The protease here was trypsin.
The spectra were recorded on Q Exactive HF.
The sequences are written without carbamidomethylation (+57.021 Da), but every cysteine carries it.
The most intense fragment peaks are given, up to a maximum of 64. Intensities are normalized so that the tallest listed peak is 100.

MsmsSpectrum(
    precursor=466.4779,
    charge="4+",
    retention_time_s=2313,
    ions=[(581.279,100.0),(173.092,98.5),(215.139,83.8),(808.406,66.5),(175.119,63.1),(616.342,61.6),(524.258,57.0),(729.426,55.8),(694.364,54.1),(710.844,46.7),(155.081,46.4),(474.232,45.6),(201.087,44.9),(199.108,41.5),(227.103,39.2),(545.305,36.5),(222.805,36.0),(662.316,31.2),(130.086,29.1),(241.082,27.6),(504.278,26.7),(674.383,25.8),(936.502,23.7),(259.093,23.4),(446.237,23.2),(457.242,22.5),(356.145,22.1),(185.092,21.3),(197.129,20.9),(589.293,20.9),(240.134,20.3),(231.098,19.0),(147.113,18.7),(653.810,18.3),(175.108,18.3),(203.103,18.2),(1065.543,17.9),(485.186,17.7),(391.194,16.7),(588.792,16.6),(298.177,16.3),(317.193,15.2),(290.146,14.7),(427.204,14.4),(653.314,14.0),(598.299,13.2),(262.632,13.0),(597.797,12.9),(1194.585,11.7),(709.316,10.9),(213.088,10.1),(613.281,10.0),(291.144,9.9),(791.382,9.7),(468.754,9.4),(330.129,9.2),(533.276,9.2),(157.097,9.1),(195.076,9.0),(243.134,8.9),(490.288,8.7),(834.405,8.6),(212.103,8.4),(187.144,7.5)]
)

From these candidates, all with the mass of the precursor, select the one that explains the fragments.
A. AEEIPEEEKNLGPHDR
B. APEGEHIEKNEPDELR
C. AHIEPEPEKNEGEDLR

Answer: A
In terms of matched b and y ions, the counts are 20 for A, 1 for B and 2 for C.

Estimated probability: 99%
Fragment ions: y_1 (175.119) | y_2 (290.146) | y_3 (427.204) | y_4 (524.258) | y_4²⁺ (262.632) | y_5 (581.279) | y_5²⁺ (291.144) | y_6 (694.364) | y_7 (808.406) | y_8 (936.502) | y_8²⁺ (468.754) | y_9 (1065.543) | y_9²⁺ (533.276) | y_10 (1194.585) | y_10²⁺ (597.797) | y_11²⁺ (662.316) | y_12²⁺ (710.844) | y_12³⁺ (474.232) | b_2 (201.087) | b_3 (330.129) | y_7-NH3 (791.382) | y_10-H2O²⁺ (588.792) | y_11-H2O²⁺ (653.314) | y_11-NH3²⁺ (653.810) | a_2 (173.092) | int GP (155.081) | int PE-CO (199.108) | int EI-CO (215.139) | int PE (227.103) | int EE-CO (231.098) | int EE-H2O (241.082) | int EI (243.134) | int EE (259.093) | int PEE (356.145) | int PEEE (485.186) | int PEEEK (613.281) | y_10-H2O²⁺+i (589.293) | y_10²⁺+i (598.299)